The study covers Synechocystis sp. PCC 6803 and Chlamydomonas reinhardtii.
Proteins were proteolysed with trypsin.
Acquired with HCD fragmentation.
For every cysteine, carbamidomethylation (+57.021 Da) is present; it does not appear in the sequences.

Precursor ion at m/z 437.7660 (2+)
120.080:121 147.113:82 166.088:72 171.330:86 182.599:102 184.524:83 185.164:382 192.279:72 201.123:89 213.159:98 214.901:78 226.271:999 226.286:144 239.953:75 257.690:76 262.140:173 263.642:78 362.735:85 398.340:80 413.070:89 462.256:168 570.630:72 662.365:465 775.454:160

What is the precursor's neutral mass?
It comes to 873.517 Da, via (m/z − 1.00728) × 2.

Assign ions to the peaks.
y1 +K 147.113; y2 +D 262.140; y4 +SL 462.256; y6 +SL 662.365; y7 +L 775.454; b2 +VL 213.159; a2 185.164

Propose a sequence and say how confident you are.
VLSLSLDK (confident, 99%)

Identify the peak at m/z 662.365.
The identity of the m/z 662.365 peak is y6: the last 6 residues (SLSLDK), charge 1+.

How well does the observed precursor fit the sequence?
With a calculated m/z of 437.7658, the error comes to +0.4 ppm.

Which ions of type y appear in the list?
y1, y2, y4, y6 and y7.